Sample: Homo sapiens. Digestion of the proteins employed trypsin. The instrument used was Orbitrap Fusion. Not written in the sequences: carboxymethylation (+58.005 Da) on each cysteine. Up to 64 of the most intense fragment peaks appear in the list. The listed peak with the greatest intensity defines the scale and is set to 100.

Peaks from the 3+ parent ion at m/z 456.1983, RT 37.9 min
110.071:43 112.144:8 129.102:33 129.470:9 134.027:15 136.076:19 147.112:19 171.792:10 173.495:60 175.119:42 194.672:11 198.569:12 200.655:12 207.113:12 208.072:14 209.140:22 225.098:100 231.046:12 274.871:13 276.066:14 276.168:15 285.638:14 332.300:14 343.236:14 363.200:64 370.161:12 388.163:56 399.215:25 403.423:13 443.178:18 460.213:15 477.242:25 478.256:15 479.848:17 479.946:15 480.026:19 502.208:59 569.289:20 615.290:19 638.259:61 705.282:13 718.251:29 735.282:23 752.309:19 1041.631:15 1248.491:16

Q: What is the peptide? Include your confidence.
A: SHYNINCNSTR
Reliability: 99%

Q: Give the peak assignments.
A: b2 (225.10) | y3 (363.20) | y5 (638.26) | b4 (502.21) | b3 (388.16) | immonium H (110.07) | y1 (175.12) | y4 (477.24) | y6-NH3 (735.28) | y6 (752.31) | immonium Y (136.08) | b5 (615.29) | y2 (276.17) | y4-NH3 (460.21) | int(NC) (276.07)

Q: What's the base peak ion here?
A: m/z 225.098 = b2; the first 2 residues (SH), charge 1+.